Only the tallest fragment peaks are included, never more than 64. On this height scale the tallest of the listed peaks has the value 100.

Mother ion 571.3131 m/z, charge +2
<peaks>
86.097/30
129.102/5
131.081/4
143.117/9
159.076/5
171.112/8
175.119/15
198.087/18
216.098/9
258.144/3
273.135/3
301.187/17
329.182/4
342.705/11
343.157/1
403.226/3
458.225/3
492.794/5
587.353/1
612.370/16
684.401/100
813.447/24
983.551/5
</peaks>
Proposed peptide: ASGLEPALLDR, probability 99%
Elemental formula: C49H84N14O17
Monoisotopic mass: 1140.6139 Da
Bonds covered: 7 of 10
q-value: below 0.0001
Observed mass: 1140.612 Da
Order taken from the database: A1-S2, A7-L8, L9-D10
Explained peaks: immonium L/I at 86.10, a2 at 131.08, internal-GL-28 at 143.12, b2 at 159.08, internal-GL at 171.11, y1 at 175.12, b3-18 at 198.09, b3 at 216.10, internal-SGL at 258.14, a4 at 301.19, b4 at 329.18, y6(2+) at 342.71, y3 at 403.23, b5 at 458.23, y5 at 587.35, y6 at 684.40, y7 at 813.45, y9 at 983.55

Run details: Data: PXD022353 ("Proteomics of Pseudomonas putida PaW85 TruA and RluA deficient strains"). The analysed material came from Pseudomonas putida KT2440. Recorded for this sample: strain: PaW85 (KT2440 isogenic); material: whole cells; genotype: truA deletion; medium: M9 glucose + casamino acids; time: mid-log phase. The protease used was trypsin. Acquisition instrument: LTQ Orbitrap XL.